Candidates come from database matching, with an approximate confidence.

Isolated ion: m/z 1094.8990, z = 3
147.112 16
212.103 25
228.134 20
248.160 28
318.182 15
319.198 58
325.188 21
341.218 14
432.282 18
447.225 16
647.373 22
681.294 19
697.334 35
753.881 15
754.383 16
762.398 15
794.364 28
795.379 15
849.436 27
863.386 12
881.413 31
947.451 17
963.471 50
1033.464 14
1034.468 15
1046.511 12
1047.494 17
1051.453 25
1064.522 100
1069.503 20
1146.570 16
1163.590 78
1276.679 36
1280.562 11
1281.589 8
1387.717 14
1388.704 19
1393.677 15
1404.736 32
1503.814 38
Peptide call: AVFESM[+15.9949]LSSTPNILSSVVQLVTNSDSQIATK
Probability correct: 99%
Molecular formula: C141H236N36O51S; Calculated mass: 3281.6701 Da; Error: +1.5 ppm; Cleavages seen: 19 of 30; Protein's organism: Bdellovibrio bacteriovorus
Fragment assignments: {"147.11": "y(1)", "248.16": "y(2)", "319.20": "y(3)", "432.28": "y(4)", "647.37": "y(6)", "762.40": "y(7)", "849.44": "y(8)", "963.47": "y(9)", "1064.52": "y(10)", "1163.59": "y(11)", "1276.68": "y(12)", "1404.74": "y(13)", "1503.81": "y(14)", "318.18": "b(3)", "447.23": "b(4)", "681.29": "b(6)", "881.41": "b(8)", "1069.50": "b(10)", "1393.68": "b(13)", "1046.51": "y(10)-18", "1047.49": "y(10)-17", "1146.57": "y(11)-17", "1387.72": "y(13)-17", "863.39": "b(8)-18", "212.10": "PN internal", "228.13": "NI internal", "325.19": "PNI internal", "341.22": "NIL internal"}

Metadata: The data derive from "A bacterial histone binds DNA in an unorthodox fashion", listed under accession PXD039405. The study tests whether the histone-fold protein Bd0055 is an abundant chromatin component in the predatory bacterium Bdellovibrio bacteriovorus. Label-free proteomics was done on whole cell extracts of attack-phase cells and on sucrose-gradient fractions (soluble top fraction versus nucleoid fraction) to measure protein abundance and nucleoid enrichment. This deposit holds whole cell extract runs and top-fraction runs, each in duplicate. The protease here was trypsin. Method used for fragmentation: HCD.